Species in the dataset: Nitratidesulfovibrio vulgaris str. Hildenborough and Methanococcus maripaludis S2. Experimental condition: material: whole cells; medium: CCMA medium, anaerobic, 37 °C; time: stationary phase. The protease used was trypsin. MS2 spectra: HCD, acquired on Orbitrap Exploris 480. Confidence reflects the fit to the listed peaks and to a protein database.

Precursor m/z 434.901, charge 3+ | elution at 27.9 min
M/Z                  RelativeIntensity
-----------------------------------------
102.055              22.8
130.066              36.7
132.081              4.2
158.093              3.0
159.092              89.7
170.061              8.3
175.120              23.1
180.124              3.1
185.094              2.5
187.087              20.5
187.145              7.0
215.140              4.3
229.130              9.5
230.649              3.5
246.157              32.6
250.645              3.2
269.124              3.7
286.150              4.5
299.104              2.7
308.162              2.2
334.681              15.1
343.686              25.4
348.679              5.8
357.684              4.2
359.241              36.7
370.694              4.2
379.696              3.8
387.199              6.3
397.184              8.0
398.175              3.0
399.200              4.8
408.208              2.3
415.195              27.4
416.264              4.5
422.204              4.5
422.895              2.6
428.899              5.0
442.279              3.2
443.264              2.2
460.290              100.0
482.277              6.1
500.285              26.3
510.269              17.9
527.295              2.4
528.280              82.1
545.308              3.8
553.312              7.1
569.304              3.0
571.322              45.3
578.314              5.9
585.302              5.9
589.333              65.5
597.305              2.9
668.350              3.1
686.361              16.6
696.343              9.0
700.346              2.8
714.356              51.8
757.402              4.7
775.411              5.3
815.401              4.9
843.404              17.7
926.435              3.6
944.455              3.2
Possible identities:
1) ERELWETLAR (confident)
Formula: C57H91N17O18; Theoretical neutral mass: 1301.6728 Da; Explained intensity: 81%; Bond coverage: 8 of 9; From protein: DnaJ protein, putative (DVU_1876, Q72AW4); Protein positions: 297-306; Neutral mass: 1301.681 Da; Residues the ladder does not order: E1-R2
Fragment assignments: y(4) at 460.290 | Imm-W at 159.092 | b(4) at 528.280 | y(5) at 589.333 | b(5) at 714.356 | y(5)-H2O at 571.322 | y(3) at 359.241 | y(2) at 246.157 | b(3) at 415.195 | a(4) at 500.285 | y(1) at 175.120 | a(1) at 102.055 | b(4)-H2O at 510.269 | b(6) at 843.404 | a(5) at 686.361 | y(2)-NH3 at 229.130 | b(5)-H2O at 696.343 | b(3)-H2O at 397.184 | internal TL-CO at 187.145 | a(3) at 387.199 | y(9)-H2O++ at 578.314 | b(5)-H2O++ at 348.679 | y(6) at 775.411 | p-H2O+++ at 428.899 | y(6)-H2O at 757.402 | b(6)++ at 422.204 | b(2) at 286.150 | internal TL at 215.140 | b(5)++ at 357.684 | y(6)-NH3++ at 379.696 | b(2)-NH3 at 269.124 | b(7)-H2O at 926.435 | y(4)++ at 230.649 | y(4)-H2O at 442.279 | b(7) at 944.455 | y(3)++ at 180.124 | y(1)-NH3 at 158.093 | y(4)-NH3 at 443.264